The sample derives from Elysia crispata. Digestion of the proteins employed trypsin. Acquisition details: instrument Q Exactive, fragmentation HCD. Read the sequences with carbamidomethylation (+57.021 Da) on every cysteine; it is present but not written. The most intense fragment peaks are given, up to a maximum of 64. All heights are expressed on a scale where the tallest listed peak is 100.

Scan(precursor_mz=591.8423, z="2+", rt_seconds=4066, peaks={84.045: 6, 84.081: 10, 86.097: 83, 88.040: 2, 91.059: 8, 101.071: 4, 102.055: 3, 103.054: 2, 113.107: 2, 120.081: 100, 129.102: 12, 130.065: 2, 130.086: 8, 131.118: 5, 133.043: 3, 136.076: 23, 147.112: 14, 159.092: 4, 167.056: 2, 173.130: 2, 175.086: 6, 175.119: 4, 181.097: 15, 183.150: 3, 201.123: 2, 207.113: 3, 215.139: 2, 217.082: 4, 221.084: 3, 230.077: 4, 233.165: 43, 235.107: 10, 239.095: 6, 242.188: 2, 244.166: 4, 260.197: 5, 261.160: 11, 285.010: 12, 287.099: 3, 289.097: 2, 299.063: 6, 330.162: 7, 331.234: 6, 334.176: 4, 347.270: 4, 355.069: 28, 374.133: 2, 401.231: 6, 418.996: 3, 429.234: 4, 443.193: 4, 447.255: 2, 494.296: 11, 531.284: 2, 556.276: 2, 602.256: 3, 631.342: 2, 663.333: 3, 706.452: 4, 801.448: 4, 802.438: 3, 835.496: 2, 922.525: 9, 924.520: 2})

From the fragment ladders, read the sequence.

The 2+ precursor ion, m/z 591.8423, has neutral mass 1181.670 Da.

y series from the C-terminal end, starting value H2O + H+ (19.018):
y1 147.112: +128.094 = K
y2 260.197: +113.085 = L/I
y3 331.234: +71.037 = A
y4 494.296: +163.062 = Y
y6 706.452: +212.156 = a gap that could be L/I + V
y7 835.496: +129.044 = E
y8 922.525: +87.029 = S
What is left from the last y ion to MH+: 260.15 = a gap that could be F + L/I

These steps get as far as <260.15>SE<212.156>YALK, leaving the gaps open. Read L as L or I.

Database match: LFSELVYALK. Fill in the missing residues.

- LF: calculated 260.152, observed 260.15
- LV: calculated 212.152, observed 212.156
The whole peptide comes to 1181.670 Da, against 1181.670 measured.

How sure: 0.99
Fragment matches: immonium E-18 84.045; immonium K-17 84.081; immonium L/I 86.097; immonium E 102.055; immonium F 120.081; y1-18 129.102; y1-17 130.086; immonium Y 136.076; y1 147.112; internal-FS-28 207.113; internal-SE 217.082; a2 233.165; internal-FS 235.107; y2-18 242.188; y2 260.197; b2 261.160; y3 331.234; internal-VYA 334.176; internal-SELV 429.234; y4 494.296; y6 706.452; y7 835.496; y8 922.525